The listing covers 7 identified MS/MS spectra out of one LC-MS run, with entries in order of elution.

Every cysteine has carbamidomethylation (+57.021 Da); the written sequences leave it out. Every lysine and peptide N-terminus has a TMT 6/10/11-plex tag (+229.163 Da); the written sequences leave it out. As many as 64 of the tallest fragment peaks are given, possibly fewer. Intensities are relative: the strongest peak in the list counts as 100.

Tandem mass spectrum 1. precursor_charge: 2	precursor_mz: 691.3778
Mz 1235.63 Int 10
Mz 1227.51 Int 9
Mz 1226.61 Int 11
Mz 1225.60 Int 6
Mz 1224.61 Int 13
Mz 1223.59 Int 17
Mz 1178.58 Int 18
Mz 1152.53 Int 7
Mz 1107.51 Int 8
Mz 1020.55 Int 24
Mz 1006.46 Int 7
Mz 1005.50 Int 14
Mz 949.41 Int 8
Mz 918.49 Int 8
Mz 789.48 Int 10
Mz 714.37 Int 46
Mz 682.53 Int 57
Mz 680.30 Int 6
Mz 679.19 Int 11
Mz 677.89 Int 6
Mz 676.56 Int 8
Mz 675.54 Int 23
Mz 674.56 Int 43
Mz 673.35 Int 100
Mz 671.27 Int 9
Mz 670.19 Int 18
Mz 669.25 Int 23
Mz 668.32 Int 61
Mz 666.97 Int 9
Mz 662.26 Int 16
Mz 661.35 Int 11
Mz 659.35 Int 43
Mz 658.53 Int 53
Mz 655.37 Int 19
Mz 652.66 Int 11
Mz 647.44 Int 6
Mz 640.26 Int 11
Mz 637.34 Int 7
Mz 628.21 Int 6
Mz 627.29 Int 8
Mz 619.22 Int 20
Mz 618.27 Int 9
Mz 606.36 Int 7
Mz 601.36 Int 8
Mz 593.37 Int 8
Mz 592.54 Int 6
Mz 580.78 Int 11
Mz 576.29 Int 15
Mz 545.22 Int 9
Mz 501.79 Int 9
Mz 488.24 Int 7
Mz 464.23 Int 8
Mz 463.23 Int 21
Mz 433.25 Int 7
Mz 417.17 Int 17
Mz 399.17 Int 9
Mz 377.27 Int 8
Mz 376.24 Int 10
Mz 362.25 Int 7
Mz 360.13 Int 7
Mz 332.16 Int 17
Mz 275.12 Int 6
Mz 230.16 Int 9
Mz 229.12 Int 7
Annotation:
376.24: y1
593.37: b3
601.36: y3-17
618.27: y3
682.53: p-18^2
789.48: y5
918.49: y6
1005.50: y7
Plausible peptides:
1) FSENGNQK: near certain
Modified residues: only the fixed ones
Elemental formula: C54[13C]8H98N14[15N]2O19
Precursor mass error: +0.5 ppm
Share of listed intensity explained: 12%
From protein: Hyaluronan mediated motility receptor (HMMR, O75330)
Order not shown by the fragments: N4-G5, N6-Q7

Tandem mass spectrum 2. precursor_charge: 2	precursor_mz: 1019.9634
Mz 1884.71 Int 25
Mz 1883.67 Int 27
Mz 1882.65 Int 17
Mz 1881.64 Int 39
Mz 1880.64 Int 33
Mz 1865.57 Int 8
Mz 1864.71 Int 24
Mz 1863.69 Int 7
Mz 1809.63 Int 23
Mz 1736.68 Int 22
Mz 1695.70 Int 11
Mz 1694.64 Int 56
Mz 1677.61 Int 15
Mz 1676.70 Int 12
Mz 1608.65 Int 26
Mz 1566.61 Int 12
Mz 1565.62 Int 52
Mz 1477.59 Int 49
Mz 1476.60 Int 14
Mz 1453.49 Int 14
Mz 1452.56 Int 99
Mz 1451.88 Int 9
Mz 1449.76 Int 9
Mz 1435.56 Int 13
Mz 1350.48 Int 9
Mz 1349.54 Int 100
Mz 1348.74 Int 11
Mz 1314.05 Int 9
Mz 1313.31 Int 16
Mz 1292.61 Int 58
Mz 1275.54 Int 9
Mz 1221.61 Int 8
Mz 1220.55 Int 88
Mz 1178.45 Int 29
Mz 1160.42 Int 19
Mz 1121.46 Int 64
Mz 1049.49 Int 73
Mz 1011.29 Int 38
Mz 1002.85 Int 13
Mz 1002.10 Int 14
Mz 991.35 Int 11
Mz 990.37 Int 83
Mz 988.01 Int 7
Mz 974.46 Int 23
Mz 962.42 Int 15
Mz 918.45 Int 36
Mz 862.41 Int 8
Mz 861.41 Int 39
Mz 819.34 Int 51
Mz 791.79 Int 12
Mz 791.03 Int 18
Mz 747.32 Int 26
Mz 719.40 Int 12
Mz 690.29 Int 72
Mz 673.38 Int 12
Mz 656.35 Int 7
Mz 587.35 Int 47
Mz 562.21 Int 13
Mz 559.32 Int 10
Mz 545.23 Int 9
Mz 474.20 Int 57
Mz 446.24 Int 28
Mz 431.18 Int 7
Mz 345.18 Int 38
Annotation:
345.18: b1
431.18: y3
446.24: a2
474.20: b2
545.23: y4-17
559.32: a3
562.21: y4
587.35: b3
690.29: y5
719.40: a4
747.32: b4
819.34: y6
861.41: b5
862.41: b5 isotope
918.45: y7
962.42: a6
990.37: b6
991.35: b6 isotope
1011.29: p-18^2
1049.49: y8
1121.46: b7
1160.42: y9-18
1178.45: y9
1220.55: b8
1221.61: b8 isotope
1275.54: y10-17
1292.61: y10
1349.54: b9
1350.48: b9 isotope
1435.56: y11-17
1452.56: y11
1453.49: y11 isotope
1477.59: b10
1565.62: y12
1566.61: y12 isotope
1608.65: b11
1676.70: y13-18
1677.61: y13-17
1694.64: y13
1695.70: y13 isotope
1736.68: b12
1864.71: b13
1865.57: b13 isotope
Plausible peptides:
1) DEICNEMVEQMQQR: near certain
Modified residues: only the fixed ones
Elemental formula: C78[13C]4H136N23[15N]O30S3
Precursor mass error: +0.1 ppm
Share of listed intensity explained: 81%
From protein: Kinesin-like protein KIF20A (KIF20A, O95235)
Order not shown by the fragments: none

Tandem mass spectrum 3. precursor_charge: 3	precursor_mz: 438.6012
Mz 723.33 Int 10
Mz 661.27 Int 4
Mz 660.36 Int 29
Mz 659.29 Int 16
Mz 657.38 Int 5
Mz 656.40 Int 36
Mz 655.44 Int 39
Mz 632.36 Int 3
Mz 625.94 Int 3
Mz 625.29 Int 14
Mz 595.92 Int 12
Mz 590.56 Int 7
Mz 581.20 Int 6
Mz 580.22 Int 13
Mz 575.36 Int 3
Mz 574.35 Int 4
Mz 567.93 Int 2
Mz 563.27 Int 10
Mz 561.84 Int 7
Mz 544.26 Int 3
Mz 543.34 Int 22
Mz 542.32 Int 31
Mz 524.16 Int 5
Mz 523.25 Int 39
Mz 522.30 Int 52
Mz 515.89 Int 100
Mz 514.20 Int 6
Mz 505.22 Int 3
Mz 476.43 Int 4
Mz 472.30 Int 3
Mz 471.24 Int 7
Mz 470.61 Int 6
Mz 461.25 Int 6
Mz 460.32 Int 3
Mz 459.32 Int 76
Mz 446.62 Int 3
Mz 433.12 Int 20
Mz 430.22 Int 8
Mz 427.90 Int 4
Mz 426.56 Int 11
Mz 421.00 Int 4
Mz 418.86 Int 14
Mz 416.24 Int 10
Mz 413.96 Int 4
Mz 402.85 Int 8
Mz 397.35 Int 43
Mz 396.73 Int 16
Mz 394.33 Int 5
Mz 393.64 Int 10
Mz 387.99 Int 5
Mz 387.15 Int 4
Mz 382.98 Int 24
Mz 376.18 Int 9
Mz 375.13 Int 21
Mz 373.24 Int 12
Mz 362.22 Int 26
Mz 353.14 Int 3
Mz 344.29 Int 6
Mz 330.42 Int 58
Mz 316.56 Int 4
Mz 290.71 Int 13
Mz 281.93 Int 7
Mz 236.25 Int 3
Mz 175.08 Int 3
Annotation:
175.08: y1
330.42: y5^2
375.13: y3
396.73: b5^2
471.24: b2
522.30: y4
542.32: b3
655.44: b4
659.29: y5
Plausible peptides:
1) IQALHFSLR: near certain
Modified residues: only the fixed ones
Elemental formula: C58[13C]4H101N16[15N]O14
Precursor mass error: -0.1 ppm
Share of listed intensity explained: 26%
From protein: Ankyrin repeat and SOCS box protein 6 (ASB6, Q9NWX5)
Order not shown by the fragments: I1-Q2, S7-L8

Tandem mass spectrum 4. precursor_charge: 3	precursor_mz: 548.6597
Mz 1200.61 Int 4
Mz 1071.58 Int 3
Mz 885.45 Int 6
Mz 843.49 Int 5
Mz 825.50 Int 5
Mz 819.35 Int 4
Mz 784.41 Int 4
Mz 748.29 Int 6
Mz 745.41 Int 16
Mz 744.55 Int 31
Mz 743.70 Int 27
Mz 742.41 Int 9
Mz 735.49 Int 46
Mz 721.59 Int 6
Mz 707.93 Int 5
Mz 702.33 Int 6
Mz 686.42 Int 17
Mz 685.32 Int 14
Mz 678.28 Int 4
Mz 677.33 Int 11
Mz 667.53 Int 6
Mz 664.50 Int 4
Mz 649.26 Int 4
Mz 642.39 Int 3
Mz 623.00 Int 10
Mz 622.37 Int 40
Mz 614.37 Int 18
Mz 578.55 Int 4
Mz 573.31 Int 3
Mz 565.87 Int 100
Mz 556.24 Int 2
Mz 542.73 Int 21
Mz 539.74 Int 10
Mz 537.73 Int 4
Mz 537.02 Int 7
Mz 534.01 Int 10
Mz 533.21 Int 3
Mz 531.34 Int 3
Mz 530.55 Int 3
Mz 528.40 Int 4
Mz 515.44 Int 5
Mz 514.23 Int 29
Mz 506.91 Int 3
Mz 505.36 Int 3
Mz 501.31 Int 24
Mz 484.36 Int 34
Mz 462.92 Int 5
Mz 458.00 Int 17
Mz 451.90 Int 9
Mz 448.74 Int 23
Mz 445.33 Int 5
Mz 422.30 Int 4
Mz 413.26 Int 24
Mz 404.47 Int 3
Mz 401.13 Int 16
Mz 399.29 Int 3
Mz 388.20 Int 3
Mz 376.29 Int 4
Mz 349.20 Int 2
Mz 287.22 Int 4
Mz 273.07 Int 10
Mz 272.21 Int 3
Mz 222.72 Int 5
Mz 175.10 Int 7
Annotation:
175.10: y1
222.72: y3^2
287.22: y4^2
388.20: b2
401.13: y6^2
413.26: b6-18^2
422.30: b6^2
451.90: y7^2
501.31: b3
542.73: p-18^3
573.31: y4
614.37: b4
664.50: y11^2
685.32: y5-17
702.33: y5
735.49: b11^2
742.41: b5
825.50: b6-18
843.49: b6
1071.58: b8
1200.61: b9
Plausible peptides:
1) SALLQTVEELRR: near certain
Modified residues: only the fixed ones
Elemental formula: C68[13C]4H127N20[15N]O22
Precursor mass error: +0.2 ppm
Share of listed intensity explained: 32%
From protein: TBC1 domain family member 1 (TBC1D1, Q86TI0)
Order not shown by the fragments: L10-R11

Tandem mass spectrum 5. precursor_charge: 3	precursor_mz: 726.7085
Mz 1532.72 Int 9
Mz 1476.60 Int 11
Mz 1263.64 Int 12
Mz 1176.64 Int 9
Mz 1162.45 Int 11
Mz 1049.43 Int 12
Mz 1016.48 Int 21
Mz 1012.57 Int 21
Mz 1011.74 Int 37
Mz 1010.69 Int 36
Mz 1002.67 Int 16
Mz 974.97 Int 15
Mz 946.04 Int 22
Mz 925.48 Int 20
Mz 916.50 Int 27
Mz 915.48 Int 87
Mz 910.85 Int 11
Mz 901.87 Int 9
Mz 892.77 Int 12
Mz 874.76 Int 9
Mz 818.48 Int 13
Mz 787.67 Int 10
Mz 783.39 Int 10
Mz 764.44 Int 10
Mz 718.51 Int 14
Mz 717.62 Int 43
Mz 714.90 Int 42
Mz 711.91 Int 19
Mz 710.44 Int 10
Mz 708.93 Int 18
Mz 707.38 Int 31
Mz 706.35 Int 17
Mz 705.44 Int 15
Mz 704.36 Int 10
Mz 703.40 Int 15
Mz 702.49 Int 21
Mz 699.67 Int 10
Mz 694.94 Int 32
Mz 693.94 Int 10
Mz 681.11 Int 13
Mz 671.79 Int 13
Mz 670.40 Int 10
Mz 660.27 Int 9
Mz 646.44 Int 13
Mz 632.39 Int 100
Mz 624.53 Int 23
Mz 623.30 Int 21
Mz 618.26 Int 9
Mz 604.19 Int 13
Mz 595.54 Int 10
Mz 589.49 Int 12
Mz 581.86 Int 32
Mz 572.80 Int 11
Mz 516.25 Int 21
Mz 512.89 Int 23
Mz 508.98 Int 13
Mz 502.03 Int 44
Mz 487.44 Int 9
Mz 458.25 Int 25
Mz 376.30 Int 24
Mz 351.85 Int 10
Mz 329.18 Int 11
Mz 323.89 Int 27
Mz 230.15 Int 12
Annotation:
458.25: y8^2
487.44: y4
508.98: y9^2
572.80: b9-18^2
581.86: b9^2
604.19: b3
623.30: b10-18^2
632.39: b10^2
671.79: b11-18^2
681.11: b11^2
818.48: y7
910.85: y17^2 or b15^2
915.48: y8
916.50: y8 isotope
946.04: b16^2
1002.67: b17^2
1016.48: y9
1049.43: b8
1162.45: b9
1263.64: b10
Plausible peptides:
1) ENMETGTGLTPVMTQALR: very likely
Modified residues: only the fixed ones
Elemental formula: C88[13C]4H157N24[15N]O31S2
Precursor mass error: +0.6 ppm
Share of listed intensity explained: 38%
From protein: Proline-rich protein 11 (PRR11, Q96HE9)
Order not shown by the fragments: E1-M3, E4-G8, V12-T14, Q15-A16

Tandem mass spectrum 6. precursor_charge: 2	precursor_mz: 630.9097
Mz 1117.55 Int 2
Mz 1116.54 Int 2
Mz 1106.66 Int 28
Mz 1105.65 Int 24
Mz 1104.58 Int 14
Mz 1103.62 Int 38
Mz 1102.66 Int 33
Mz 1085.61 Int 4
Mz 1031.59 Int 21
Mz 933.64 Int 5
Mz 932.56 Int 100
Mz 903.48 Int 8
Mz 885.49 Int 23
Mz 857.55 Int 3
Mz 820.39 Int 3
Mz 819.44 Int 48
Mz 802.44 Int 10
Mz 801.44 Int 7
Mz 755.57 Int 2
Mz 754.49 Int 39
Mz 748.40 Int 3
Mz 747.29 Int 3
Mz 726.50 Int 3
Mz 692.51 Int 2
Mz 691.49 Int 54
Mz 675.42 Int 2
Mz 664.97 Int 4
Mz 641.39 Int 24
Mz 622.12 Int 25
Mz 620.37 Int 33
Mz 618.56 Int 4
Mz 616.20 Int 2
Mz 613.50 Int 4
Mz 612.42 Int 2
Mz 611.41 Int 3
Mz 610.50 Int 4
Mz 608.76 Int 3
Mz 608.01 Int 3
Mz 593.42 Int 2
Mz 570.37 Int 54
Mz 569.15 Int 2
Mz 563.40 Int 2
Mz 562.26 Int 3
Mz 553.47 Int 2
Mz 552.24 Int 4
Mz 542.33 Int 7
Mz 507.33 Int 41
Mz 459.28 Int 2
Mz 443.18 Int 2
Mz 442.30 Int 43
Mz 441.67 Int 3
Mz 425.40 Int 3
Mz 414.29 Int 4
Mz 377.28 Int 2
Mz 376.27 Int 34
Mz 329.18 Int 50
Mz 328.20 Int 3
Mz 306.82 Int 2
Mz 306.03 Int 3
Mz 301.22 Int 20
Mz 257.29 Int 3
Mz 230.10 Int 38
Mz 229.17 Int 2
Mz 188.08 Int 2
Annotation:
301.22: a1
329.18: b1
376.27: y1
377.28: y1 isotope
414.29: a2
442.30: b2
443.18: b2 isotope
507.33: y2
542.33: a3
570.37: b3
620.37: y3
622.12: p-18^2
641.39: b4
691.49: y4
692.51: y4 isotope
726.50: a5
754.49: b5
755.57: b5 isotope
801.44: y5-18
802.44: y5-17
819.44: y5
820.39: y5 isotope
857.55: a6
885.49: b6
932.56: y6
933.64: y6 isotope
Plausible peptides:
1) VLQALMK: near certain
Modified residues: only the fixed ones
Elemental formula: C52[13C]8H107N11[15N]2O13S
Precursor mass error: +0.6 ppm
Share of listed intensity explained: 69%
From protein: Structural maintenance of chromosomes protein 6 (SMC6, Q96SB8)
Order not shown by the fragments: none

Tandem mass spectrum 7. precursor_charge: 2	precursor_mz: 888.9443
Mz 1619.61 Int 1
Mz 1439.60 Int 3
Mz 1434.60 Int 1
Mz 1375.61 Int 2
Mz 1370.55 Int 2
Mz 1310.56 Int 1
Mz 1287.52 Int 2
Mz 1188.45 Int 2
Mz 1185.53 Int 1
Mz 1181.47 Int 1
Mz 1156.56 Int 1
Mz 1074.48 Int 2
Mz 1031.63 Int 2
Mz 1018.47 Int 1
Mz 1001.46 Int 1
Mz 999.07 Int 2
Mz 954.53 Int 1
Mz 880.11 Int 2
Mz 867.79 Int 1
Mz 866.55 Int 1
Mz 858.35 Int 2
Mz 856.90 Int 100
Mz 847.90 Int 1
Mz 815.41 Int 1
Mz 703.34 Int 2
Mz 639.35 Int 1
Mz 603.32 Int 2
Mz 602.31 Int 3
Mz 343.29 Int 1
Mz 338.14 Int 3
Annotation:
338.14: y2
703.34: b4
1001.46: b7-17
1018.47: b7
1074.48: y8
1188.45: y9
1310.56: b9
1439.60: b10
Plausible peptides:
1) LM(ox)VNPFAYEEYR: very likely
Modified residues: oxidation on M2
Elemental formula: C79[13C]4H122N17[15N]O23S
Precursor mass error: -0.8 ppm
Share of listed intensity explained: 11%
From protein: Nucleolar protein 10 (NOL10, Q9BSC4)
Order not shown by the fragments: L1-V3, P5-A7, Y8-E9, Y11-R12

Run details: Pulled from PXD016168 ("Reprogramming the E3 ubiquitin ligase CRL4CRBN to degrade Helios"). The sample under study is from Homo sapiens. Conditions of this sample: run type: fraction series; strain: Jurkat; material: cells; health: T-cell acute lymphoblastic leukemia cell line; time: 4 hours; tmt channels: vehicle (DMSO) x3, ALV1 1 µM, ALV2 1 µM; fraction: 6. enzyme=trypsin. Setup: Orbitrap Fusion Lumos, CID. Fragment masses are of low resolution, good to about 0.5 m/z.